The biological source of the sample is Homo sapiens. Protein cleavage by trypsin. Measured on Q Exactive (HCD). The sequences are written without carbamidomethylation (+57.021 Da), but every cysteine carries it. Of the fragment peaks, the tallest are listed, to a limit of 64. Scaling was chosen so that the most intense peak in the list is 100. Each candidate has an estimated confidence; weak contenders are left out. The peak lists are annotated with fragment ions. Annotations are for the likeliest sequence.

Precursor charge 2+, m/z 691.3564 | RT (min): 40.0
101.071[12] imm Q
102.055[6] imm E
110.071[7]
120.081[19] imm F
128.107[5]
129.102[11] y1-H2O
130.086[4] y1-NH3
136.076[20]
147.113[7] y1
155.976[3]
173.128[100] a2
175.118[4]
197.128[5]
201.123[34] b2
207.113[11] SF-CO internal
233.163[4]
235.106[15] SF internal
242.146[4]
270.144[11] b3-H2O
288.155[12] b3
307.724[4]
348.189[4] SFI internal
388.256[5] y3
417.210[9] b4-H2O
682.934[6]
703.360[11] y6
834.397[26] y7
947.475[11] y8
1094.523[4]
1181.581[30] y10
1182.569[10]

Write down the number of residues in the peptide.
Residues: 12.

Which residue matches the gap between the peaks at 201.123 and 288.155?
Between the peaks lies a gap of 87.032, matching serine (S), for which the residue mass is 87.032.

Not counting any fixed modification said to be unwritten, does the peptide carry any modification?
No modification to report.

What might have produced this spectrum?
TVSFIMADEQLK
Certainty: 0.99
Other possibilities: none

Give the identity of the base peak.
Ion a2 is the peak at m/z 173.128: the first 2 residues (TV), charge 1+, minus CO.

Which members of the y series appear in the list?
y1, y3, y6, y7, y8 and y10.